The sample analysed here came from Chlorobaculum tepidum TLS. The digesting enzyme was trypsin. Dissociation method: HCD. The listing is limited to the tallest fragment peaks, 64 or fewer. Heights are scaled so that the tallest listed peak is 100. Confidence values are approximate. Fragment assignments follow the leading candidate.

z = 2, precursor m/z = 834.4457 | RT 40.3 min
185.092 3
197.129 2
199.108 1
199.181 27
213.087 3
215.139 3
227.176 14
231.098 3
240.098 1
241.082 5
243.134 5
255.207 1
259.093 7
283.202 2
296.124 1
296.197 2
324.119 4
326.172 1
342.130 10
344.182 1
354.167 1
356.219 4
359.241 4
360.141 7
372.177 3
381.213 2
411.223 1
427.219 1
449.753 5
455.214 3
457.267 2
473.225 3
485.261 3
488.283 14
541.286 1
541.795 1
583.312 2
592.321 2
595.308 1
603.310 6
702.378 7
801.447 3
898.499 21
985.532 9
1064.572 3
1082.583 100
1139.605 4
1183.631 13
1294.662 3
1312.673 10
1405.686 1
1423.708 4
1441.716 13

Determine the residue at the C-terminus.
That is arginine (R).

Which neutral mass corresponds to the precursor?
Applying (m/z − 1.00728) × 2 yields 1666.877 Da.

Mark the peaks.
185.092 -> PS internal, 197.129 -> PV internal, 199.108 -> TP internal, 199.181 -> a2, 213.087 -> ET-H2O internal, 215.139 -> IE-CO internal, 227.176 -> b2, 231.098 -> ET internal, 241.082 -> EE-H2O internal, 243.134 -> IE internal, 259.093 -> EE internal, 296.197 -> PVV internal, 342.130 -> EET-H2O internal, 354.167 -> IEE-H2O internal, 356.219 -> b3, 359.241 -> y3, 360.141 -> EET internal, 372.177 -> IEE internal, 381.213 -> PSPV internal, 411.223 -> PVVD internal, 449.753 -> y8 2+, 457.267 -> a4, 473.225 -> IEET internal, 485.261 -> b4, 488.283 -> y4, 541.795 -> y10 2+, 583.312 -> y11-H2O 2+, 592.321 -> y11 2+, 595.308 -> PSPVVD internal, 603.310 -> y5, 702.378 -> y6, 801.447 -> y7, 898.499 -> y8, 985.532 -> y9, 1064.572 -> y10-H2O, 1082.583 -> y10, 1183.631 -> y11, 1294.662 -> y12-H2O, 1312.673 -> y12, 1423.708 -> y13-H2O, 1441.716 -> y13

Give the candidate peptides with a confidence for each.
LIEETPSPVVDEALR, 99%

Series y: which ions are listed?
y3, y4, y5, y6, y7, y8, y9, y10, y11, y12 and y13.

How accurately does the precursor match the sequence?
Theoretical m/z = 834.4462, thus error = -0.6 ppm.

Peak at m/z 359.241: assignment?
You are looking at y3 at m/z 359.241, which corresponds to the last 3 residues (ALR), charge 1+.